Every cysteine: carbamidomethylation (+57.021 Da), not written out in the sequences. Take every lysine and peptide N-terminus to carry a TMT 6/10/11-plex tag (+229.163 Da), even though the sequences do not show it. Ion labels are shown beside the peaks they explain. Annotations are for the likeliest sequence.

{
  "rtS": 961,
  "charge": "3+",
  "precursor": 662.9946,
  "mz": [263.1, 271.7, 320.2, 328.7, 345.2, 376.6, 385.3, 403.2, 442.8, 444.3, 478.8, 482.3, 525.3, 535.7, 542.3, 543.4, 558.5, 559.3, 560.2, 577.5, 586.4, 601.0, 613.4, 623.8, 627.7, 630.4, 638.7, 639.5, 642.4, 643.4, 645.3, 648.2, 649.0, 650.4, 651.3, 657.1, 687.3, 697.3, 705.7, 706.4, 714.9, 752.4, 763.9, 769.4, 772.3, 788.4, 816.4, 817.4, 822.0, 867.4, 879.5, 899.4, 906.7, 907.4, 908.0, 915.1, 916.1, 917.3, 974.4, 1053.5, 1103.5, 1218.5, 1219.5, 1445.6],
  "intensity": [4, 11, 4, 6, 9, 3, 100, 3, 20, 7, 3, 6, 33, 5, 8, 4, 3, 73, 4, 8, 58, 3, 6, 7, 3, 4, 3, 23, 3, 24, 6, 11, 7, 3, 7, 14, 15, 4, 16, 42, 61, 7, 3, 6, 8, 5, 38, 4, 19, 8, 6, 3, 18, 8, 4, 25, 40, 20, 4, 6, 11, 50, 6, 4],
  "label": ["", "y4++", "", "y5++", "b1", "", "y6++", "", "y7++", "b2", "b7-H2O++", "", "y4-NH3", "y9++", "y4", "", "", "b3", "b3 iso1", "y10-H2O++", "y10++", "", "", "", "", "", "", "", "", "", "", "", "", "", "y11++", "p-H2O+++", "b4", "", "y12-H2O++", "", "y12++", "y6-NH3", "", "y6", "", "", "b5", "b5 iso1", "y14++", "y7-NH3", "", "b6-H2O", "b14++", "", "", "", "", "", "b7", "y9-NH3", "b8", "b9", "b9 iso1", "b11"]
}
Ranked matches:
1) DVDQETGEDLNPNRR [very strong]
Theoretical neutral mass: 1985.9606 Da; Precursor error: +0.7 ppm; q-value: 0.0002; From protein: ATP-dependent RNA helicase DHX8 (DHX8, Q14562); Precursor neutral mass: 1985.962 Da; Order taken from the database: P12-R14

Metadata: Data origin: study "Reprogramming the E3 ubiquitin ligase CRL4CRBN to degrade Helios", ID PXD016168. The sample was prepared from Homo sapiens. Conditions of this sample: run type: fraction series; strain: Jurkat; material: cells; health: T-cell acute lymphoblastic leukemia cell line; time: 4 hours; tmt channels: vehicle (DMSO) x3, ALV1 1 µM, ALV2 1 µM; fraction: 1. Protein cleavage by trypsin. Instrument = Orbitrap Fusion Lumos; fragmentation = CID. Low-resolution MS/MS; allow 0.5 m/z on fragment masses.